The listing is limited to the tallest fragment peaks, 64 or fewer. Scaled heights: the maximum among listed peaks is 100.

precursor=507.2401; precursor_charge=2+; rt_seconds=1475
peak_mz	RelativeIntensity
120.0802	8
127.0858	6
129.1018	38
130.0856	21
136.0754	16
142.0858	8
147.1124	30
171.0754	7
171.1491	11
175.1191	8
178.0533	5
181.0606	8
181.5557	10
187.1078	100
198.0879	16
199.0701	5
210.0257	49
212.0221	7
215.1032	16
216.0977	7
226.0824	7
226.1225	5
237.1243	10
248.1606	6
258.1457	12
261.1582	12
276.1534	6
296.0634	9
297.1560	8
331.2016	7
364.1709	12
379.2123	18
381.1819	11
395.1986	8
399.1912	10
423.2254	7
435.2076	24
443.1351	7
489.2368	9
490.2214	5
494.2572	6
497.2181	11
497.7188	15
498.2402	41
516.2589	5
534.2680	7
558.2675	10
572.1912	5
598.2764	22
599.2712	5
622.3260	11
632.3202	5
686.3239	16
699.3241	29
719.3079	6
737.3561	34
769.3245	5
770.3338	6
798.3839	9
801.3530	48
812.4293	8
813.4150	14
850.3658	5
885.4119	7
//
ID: QSVTYACNK
ID confidence: 0.99
PTMs: none | Chemical formula: C42H68N12O15S | Bonds covered: 8 of 8 | Taxon: Homo sapiens | Measured neutral mass: 1012.466 Da
Fragment ions:
129.10  y1-H2O
130.09  y1-NH3
136.08  Y immonium
147.11  y1
198.09  b2-H2O
199.07  b2-NH3
216.10  b2
261.16  y2
297.16  b3-H2O
364.17  y3
399.19  b4-NH3
435.21  y4
498.24  p-H2O^2
598.28  y5
632.32  b6-H2O
699.32  y6
798.38  y7
885.41  y8

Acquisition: The sample under study is from Homo sapiens. Protease for the digest: trypsin. Instrument and fragmentation method: Orbitrap Eclipse, HCD.